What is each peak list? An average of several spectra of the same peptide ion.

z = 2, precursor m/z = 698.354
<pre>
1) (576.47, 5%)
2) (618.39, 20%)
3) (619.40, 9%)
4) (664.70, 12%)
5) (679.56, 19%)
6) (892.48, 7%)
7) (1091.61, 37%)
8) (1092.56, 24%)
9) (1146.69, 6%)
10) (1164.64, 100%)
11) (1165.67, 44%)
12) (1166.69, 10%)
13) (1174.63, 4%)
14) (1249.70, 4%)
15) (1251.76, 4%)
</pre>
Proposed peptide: (+304.21)-AEIASGSEN(+0.98)GR [possible]
Identified fragments: 618.39 is b3, 1164.64 is b9, 1146.69 is b9-H2O, 892.48 is a7, 619.40 is b3 isotope, 1165.67 is b9 isotope

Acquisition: Taxon: Arabidopsis thaliana. Spectra were acquired by CID fragmentation. Low-resolution MS/MS; allow 0.5 m/z on fragment masses.